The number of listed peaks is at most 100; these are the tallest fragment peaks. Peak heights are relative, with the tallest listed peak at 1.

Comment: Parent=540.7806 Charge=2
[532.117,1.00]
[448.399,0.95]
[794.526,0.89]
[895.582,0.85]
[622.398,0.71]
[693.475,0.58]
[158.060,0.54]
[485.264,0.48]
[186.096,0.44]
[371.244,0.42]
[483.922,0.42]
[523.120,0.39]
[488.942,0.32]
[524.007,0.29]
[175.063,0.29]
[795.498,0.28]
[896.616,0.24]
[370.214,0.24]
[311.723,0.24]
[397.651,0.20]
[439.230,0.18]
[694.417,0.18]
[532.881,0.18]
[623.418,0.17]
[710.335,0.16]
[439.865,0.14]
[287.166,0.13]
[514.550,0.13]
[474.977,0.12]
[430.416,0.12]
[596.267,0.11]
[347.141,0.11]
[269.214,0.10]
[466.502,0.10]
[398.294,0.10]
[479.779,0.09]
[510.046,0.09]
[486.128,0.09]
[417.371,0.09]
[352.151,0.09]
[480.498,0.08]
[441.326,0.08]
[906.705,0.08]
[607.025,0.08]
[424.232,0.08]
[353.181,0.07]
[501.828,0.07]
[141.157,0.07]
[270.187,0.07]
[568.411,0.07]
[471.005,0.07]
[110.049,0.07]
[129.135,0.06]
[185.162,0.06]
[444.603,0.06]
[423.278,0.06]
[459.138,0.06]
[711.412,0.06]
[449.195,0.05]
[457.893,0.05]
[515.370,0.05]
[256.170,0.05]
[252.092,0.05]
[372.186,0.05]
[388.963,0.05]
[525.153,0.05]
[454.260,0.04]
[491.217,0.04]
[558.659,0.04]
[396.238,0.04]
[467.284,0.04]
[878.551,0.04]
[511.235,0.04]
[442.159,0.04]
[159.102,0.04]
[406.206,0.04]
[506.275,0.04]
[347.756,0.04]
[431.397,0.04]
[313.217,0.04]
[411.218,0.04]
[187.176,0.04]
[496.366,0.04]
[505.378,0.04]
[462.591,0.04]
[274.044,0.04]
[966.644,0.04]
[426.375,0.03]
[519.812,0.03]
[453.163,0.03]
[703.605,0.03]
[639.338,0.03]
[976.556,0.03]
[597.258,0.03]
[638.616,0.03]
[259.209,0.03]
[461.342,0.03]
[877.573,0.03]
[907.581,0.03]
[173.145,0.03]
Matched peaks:
371.244 → y3
596.267 → b6
710.335 → b7
439.230 → y8-18^2
Interpretation: NATTAHNPVR [60%]
Observed mass: 1079.547 Da

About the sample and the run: Conditions of this sample: run type: standard. MS/MS fragmentation: HCD. The sample consists of synthetic peptides.